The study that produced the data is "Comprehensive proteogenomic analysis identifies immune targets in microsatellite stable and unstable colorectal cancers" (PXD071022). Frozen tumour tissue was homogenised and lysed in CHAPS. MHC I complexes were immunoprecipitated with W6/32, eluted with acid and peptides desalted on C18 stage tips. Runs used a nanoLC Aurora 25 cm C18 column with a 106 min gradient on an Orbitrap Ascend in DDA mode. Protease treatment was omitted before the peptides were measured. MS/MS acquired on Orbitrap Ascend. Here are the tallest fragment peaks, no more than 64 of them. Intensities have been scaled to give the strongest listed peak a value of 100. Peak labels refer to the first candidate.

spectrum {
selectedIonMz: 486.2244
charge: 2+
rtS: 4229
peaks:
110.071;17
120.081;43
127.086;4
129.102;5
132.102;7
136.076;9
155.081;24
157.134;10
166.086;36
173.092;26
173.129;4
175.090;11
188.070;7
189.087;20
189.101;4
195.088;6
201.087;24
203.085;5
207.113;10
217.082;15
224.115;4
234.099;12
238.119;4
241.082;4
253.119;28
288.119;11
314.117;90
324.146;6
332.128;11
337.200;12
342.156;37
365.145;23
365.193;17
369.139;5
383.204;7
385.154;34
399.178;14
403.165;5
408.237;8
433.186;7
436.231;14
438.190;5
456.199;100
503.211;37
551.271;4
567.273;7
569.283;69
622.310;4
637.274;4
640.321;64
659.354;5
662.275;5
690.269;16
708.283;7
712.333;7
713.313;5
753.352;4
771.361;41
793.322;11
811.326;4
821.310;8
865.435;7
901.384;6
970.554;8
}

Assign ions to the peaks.
110.071 immonium H, 173.092 a(2), 175.090 internal AM-CO, 195.088 internal GH, 201.087 b(2), 203.085 internal AM, 314.117 b(3)-H2O, 324.146 y(2)-H2O, 332.128 b(3), 342.156 y(2), 365.193 internal IGGH, 385.154 b(4)-H2O, 399.178 y(3), 403.165 b(4), 438.190 y(4)-H2O, 456.199 y(4), 569.283 y(5), 640.321 y(6), 771.361 y(7)

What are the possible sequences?
EAMAIGGHW
Chance of being right: 99%

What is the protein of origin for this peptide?
Cell division cycle and apoptosis regulator protein 1 (CCAR1, Q8IX12), residues 496 to 504.

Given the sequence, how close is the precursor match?
Compared with the calculated m/z (486.2238), the error amounts to +1.2 ppm.

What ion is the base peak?
Peak at m/z 456.199, assigned y(4): the last 4 residues (GGHW), charge 1+.